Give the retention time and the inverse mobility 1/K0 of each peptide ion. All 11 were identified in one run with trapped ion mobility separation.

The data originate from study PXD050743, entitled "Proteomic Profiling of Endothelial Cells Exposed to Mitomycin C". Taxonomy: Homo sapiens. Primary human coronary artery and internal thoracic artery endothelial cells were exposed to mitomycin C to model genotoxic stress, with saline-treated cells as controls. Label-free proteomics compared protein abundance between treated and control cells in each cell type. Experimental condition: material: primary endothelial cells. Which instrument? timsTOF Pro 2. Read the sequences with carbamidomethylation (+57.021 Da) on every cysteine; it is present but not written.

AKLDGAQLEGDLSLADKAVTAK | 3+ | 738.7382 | 39.3 min | 1.048
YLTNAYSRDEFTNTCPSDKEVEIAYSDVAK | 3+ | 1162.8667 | 37.1 min | 1.154
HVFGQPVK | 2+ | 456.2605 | 9.9 min | 0.811
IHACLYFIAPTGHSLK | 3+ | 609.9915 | 35.6 min | 0.921
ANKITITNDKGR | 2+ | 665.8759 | 7.5 min | 0.973
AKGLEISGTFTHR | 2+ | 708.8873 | 18.7 min | 1.023
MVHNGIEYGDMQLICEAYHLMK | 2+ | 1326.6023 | 55.5 min | 1.492
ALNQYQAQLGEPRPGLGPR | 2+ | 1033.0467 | 26.4 min | 1.211
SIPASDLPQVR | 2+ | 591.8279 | 25.8 min | 0.875
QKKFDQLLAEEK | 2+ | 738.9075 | 17.0 min | 1.050
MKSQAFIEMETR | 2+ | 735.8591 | 22.4 min | 1.024